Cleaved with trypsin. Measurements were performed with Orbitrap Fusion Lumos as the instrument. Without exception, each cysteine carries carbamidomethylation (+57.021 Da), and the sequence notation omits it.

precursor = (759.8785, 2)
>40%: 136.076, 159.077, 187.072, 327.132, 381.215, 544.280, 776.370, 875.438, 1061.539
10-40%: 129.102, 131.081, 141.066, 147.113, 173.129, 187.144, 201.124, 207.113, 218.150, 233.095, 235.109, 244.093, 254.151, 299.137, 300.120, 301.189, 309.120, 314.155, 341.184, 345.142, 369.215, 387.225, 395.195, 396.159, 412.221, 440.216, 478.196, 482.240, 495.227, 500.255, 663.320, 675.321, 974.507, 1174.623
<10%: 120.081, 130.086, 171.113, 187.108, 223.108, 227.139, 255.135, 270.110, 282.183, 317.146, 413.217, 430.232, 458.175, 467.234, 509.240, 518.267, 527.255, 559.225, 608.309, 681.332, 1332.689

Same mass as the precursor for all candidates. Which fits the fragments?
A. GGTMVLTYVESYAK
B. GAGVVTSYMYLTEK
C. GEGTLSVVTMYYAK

C.

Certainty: secure
Marked peaks: y1 at 147.113; y2 at 218.150; y3 at 381.215; y4 at 544.280; y5 at 675.321; y6 at 776.370; y7 at 875.438; y8 at 974.507; y9 at 1061.539; y10 at 1174.623; y12 at 1332.689; b2 at 187.072; b3 at 244.093; b4 at 345.142; y1-H2O at 129.102; y1-NH3 at 130.086; y2-NH3 at 201.124; b4-H2O at 327.132; b5-H2O at 440.216; a2 at 159.077; a4 at 317.146; SV internal at 187.108; YA-CO internal at 207.113; TM internal at 233.095; YA internal at 235.109; SVVT internal at 387.225; TMY internal at 396.159; MYY internal at 458.175; VTMY internal at 495.227; TMYY internal at 559.225; Y immonium at 136.076